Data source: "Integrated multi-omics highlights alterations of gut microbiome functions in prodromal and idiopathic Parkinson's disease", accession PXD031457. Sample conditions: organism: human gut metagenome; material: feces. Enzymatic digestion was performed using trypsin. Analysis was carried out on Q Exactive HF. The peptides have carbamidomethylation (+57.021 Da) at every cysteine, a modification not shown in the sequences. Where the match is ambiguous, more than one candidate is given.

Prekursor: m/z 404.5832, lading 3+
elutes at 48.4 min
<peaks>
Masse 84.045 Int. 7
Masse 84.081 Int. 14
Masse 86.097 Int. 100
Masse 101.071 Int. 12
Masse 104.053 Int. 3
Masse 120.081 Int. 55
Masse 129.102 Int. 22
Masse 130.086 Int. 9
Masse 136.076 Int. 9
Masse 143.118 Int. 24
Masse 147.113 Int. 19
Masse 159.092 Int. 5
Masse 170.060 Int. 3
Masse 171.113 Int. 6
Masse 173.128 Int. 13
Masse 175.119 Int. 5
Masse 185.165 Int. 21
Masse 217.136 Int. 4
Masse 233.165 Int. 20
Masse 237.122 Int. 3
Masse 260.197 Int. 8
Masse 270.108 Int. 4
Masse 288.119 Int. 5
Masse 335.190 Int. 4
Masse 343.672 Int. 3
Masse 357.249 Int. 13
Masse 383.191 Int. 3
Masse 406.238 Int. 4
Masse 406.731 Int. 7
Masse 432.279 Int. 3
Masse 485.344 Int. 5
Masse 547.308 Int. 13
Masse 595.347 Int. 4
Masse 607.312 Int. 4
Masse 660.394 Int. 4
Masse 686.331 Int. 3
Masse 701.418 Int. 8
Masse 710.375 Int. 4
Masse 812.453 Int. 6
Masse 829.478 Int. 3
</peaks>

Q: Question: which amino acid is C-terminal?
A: Residue: lysine (K).

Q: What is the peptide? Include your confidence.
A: IVGLQTDKPLK
ID confidence: 0.98
Runners-up: none

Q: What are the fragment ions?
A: immonium Q-NH3 at 84.045; immonium K-NH3 at 84.081; immonium L/I at 86.097; immonium Q at 101.071; y1-H2O at 129.102; y1-NH3 at 130.086; GL-CO internal at 143.118; y1 at 147.113; GL internal at 171.113; a2 at 185.165; y2 at 260.197; y3 at 357.249; y7-H2O^2 at 406.238; y7-NH3^2 at 406.731; y4 at 485.344; b6-NH3 at 595.347; y6 at 701.418; b7-NH3 at 710.375; y7-NH3 at 812.453; y7 at 829.478